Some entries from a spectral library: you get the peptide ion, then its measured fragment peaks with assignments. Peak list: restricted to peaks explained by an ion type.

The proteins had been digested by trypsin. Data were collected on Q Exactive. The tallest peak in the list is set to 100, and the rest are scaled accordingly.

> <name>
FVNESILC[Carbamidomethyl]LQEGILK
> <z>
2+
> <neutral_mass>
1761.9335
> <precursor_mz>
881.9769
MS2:
[129.103, 18] y1-H2O
[130.087, 14] y1-NH3
[147.113, 31] y1
[173.129, 11] int. SI-CO
[201.123, 6] int. SI
[214.119, 4] int. VN
[216.098, 22] int. NE-CO
[219.150, 100] a2
[226.083, 26] int. NE-H2O
[242.186, 4] y2-H2O
[244.093, 63] int. NE
[247.144, 42] b2
[258.109, 5] int. QE
[260.197, 23] y2
[274.122, 4] int. LC[Carbamidomethyl]
[300.156, 4] int. EGI
[313.114, 43] int. NES-H2O
[315.130, 5] int. QEG
[331.125, 21] int. NES
[343.162, 5] int. VNE
[361.187, 32] b3
[402.181, 4] int. C[Carbamidomethyl]LQ
[428.214, 5] int. LQEG
[430.303, 37] y4
[490.229, 6] b4
[559.251, 6] b5-H2O
[559.345, 24] y5
[672.336, 10] b6-H2O
[687.404, 17] y6
[800.487, 14] y7
[960.520, 55] y8
[1073.603, 70] y9
[1186.689, 27] y10
[1273.720, 25] y11
[1402.759, 6] y12
[1516.804, 6] y13
[1517.809, 11] y13 M+1
Confidence: 99%

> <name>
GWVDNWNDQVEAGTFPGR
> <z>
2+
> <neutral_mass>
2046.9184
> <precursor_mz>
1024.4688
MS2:
[155.082, 3] int. PG
[159.092, 23] immonium W
[175.119, 29] y1
[215.103, 3] int. VD
[216.113, 22] a2
[232.140, 4] y2
[244.108, 72] b2
[273.135, 3] int. NW-CO
[301.130, 4] int. NW
[312.167, 13] y3-NH3
[329.145, 5] int. VDN
[329.193, 100] y3
[343.176, 3] b3
[416.157, 4] int. DNW
[440.193, 3] b4-H2O
[458.203, 3] b4
[476.262, 33] y4
[555.220, 13] b5-NH3
[577.309, 5] y5
[634.331, 40] y6
[705.368, 36] y7
[741.299, 14] b6-NH3
[758.328, 4] b6
[816.400, 5] y8-H2O
[834.411, 45] y8
[855.345, 6] b7-NH3
[933.477, 25] y9
[1043.524, 3] y10-H2O
[1061.536, 18] y10
[1176.561, 17] y11
[1273.573, 5] y12-NH3
[1290.608, 36] y12
[1476.682, 12] y13
[1590.734, 5] y14
[1705.755, 13] y15
Confidence: 99%

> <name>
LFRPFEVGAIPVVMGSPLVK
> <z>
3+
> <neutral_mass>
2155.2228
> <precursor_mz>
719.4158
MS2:
[169.134, 100] int. PV-CO
[197.128, 64] int. PV
[211.144, 8] int. IP
[242.150, 9] int. GAI
[246.181, 8] y2
[296.197, 18] int. PVV
[456.318, 58] y4
[600.372, 32] y6
[731.412, 37] y7
[790.425, 9] b6
[830.482, 66] y8
[929.547, 11] y9
[946.514, 28] b8
[989.557, 26] a9
[1017.552, 99] b9
[1026.599, 45] y10
[1102.640, 79] a10
[1130.634, 52] b10
Confidence: 99%